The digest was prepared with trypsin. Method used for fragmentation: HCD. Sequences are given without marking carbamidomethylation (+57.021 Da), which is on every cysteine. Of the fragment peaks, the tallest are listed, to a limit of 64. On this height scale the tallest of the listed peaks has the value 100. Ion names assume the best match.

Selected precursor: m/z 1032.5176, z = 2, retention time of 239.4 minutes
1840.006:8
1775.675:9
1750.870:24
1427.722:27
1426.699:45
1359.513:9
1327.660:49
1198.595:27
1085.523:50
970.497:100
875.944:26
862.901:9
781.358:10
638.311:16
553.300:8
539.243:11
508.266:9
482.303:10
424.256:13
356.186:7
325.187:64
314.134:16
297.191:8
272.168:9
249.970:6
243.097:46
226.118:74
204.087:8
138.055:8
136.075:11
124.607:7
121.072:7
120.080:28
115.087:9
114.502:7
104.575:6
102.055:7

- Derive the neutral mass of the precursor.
  Taking the proton mass 1.00728 off the m/z and then multiplying by 2 gives 2063.021 Da.

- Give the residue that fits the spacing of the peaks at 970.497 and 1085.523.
  The two peaks differ by 115.026; this matches aspartate (D), residue mass 115.027.

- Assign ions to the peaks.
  {"272.168": "y2", "482.303": "y4", "970.497": "y8", "1085.523": "y9", "1198.595": "y10", "1327.660": "y11", "1426.699": "y12", "1750.870": "y15", "875.944": "y15^2", "243.097": "b2", "314.134": "b3", "539.243": "b5", "638.311": "b6", "226.118": "internal-PQ", "325.187": "internal-PQV", "424.256": "internal-PQVV", "102.055": "immonium E", "120.080": "immonium F"}

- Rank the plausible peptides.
  (ac)-AEAPQVVEIDPDFEPLPR - 99%

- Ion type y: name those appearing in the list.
  y2, y4, y8, y9, y10, y11, y12 and y15.

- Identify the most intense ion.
  m/z 970.497 is identified as y8, representing the last 8 residues (PDFEPLPR), charge 1+.